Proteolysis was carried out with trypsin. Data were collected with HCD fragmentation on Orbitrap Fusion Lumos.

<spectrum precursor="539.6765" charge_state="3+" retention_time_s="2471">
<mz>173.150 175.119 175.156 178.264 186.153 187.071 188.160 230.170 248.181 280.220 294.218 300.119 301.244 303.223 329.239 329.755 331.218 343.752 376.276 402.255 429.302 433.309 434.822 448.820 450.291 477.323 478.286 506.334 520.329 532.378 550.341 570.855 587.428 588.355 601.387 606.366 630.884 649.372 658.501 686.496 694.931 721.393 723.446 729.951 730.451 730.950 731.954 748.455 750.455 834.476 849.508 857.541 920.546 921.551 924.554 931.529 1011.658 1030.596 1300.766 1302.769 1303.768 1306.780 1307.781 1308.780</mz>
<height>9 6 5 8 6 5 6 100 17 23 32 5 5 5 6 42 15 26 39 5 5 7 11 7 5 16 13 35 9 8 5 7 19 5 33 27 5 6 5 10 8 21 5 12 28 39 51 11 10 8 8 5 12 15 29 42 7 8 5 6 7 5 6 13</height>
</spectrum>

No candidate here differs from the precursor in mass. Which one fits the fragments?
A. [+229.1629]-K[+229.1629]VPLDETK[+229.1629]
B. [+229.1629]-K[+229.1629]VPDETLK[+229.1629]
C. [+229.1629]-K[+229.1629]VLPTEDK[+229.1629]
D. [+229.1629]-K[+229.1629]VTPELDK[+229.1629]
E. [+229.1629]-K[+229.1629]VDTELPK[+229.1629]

Candidate A, [+229.1629]-K[+229.1629]VPLDETK[+229.1629]. Matches (b and y ions) = 15 for A, 8 for B, 9 for C, 7 for D and 7 for E.

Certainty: 99%
Fragment matches: intact tag (230.170); b1²⁺ (294.218); b2²⁺ (343.752); y1 (376.276); b4²⁺ (448.820); y2 (477.323); b5²⁺ (506.334); b6²⁺ (570.855); b1 (587.428); y3-H2O (588.355); y3 (606.366); a2 (658.501); b2 (686.496); y4 (721.393); y5 (834.476); y6 (931.529); b5 (1011.658); y7 (1030.596)